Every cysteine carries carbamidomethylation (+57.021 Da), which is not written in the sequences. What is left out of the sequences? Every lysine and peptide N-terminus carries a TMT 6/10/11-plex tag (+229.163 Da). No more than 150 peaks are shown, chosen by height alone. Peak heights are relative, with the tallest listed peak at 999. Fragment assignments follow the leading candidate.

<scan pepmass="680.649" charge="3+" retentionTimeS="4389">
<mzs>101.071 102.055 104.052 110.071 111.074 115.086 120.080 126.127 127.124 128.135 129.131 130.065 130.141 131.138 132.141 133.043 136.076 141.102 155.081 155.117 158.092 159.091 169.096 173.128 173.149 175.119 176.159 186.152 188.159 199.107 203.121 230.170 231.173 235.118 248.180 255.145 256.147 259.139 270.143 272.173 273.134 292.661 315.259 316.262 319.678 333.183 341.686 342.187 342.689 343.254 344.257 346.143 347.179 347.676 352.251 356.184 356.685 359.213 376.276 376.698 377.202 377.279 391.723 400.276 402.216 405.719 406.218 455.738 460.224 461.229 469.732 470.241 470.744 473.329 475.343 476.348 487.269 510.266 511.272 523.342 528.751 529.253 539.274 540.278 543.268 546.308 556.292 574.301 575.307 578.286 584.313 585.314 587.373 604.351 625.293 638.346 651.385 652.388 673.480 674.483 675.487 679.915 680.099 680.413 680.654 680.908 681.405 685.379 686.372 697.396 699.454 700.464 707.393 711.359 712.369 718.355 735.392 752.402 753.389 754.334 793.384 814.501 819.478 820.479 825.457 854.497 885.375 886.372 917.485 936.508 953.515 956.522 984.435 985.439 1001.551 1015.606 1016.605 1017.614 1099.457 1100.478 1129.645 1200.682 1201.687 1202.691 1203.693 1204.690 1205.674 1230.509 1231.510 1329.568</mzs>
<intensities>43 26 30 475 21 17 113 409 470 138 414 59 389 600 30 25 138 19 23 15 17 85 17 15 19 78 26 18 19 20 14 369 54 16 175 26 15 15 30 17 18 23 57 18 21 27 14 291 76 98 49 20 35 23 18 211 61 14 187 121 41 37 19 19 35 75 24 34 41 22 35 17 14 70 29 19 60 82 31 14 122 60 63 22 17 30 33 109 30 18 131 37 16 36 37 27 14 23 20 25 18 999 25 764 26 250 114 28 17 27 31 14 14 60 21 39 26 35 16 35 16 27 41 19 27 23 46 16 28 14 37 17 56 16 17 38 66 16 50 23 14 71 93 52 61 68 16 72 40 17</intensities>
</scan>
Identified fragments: {"175.119": "y1 +R", "510.266": "y4 +SFT", "625.293": "y5 +D", "754.334": "y6 +E", "885.375": "y7 +M", "984.435": "y8 +V", "1230.509": "y10 +MD", "1329.568": "y11 +V", "359.213": "b1 +E", "487.269": "b2 +Q", "574.301": "b3 +S", "711.359": "b4 +H", "356.184": "b4++", "405.719": "b5++ +V", "528.751": "b7++ +MD", "578.286": "b8++ +V", "158.092": "y1-NH3", "259.139": "y2-NH3", "470.241": "b2-NH3", "556.292": "b3-H2O", "347.179": "b4-H2O++", "546.308": "a3", "346.143": "VMD internal", "101.071": "imm. Q", "102.055": "imm. E", "104.052": "imm. M", "110.071": "imm. H", "120.080": "imm. F", "230.170": "tag ion", "126.127": "tag reporter", "127.124": "tag reporter", "128.135": "tag reporter", "129.131": "tag reporter", "130.141": "tag reporter", "131.138": "tag reporter", "111.074": "imm. H isotope", "132.141": "tag reporter isotope", "231.173": "tag ion isotope", "356.685": "b4++ isotope", "406.218": "b5++ isotope", "511.272": "y4 isotope", "529.253": "b7++ isotope", "575.307": "b3 isotope", "886.372": "y7 isotope", "985.439": "y8 isotope", "1231.510": "y10 isotope"}
Hits:
1) EQSHVMDVMEDSFTR (0.99)
Modified residues: only the fixed ones; Formula: C82[13C]4H135N22[15N]O30S2; Calculated mass: 2038.9291 Da; Intensity explained: 46%; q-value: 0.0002; From protein: Clusterin (CLU, P17697); Residues: 162-176; Taxon: Bos taurus; Observed mass: 2038.925 Da; Residues whose order the peaks leave open: M6-D7, S12-T14

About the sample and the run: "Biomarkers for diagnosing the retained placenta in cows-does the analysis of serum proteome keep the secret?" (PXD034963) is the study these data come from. The sample was prepared from Bos taurus. The proteins were cleaved with trypsin. The experiment used Q Exactive as its mass spectrometer.